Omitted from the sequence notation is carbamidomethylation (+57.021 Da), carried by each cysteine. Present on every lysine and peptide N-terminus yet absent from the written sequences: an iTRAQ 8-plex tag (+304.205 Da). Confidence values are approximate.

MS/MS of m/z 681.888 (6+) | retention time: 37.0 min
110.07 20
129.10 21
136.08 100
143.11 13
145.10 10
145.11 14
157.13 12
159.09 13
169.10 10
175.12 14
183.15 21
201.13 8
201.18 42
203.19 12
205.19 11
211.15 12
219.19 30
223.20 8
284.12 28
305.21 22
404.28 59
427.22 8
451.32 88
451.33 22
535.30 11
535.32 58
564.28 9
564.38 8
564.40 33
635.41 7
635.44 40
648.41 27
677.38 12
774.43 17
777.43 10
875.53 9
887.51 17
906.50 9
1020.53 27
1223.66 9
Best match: VMIEENIDEKPLPTLDHPIIPADYVAIK
Certainty: strong, 90%
Monoisotopic mass: 4085.2891 Da | Explained intensity: 66% | Bonds covered: 9 of 27 | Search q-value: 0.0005 | Protein's organism: Felis catus | Observed mass: 4085.284 Da | Stretches of unproven order: I7-D16, H17-V25
Fragment annotation: 110.07 [immonium H]; 136.08 [immonium Y]; 183.15 [internal PL-CO]; 211.15 [internal PL]; 284.12 [internal PAD]; 305.21 [tag ion]; 404.28 [b1+]; 451.32 [y1+]; 535.32 [b2+]; 564.28 [internal PTLDH]; 564.40 [y2+]; 635.44 [y3+]; 648.41 [b3+]; 677.38 [internal DEK]; 774.43 [internal DEKP]; 906.50 [b5+]; 1020.53 [b6+]; 1223.66 [b16++]

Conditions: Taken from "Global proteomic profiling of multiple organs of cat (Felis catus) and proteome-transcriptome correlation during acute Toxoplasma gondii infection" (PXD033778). Sample species: Felis catus. The sample: time: 7 days post-infection. The protease used was trypsin. Data acquired on TripleTOF 5600.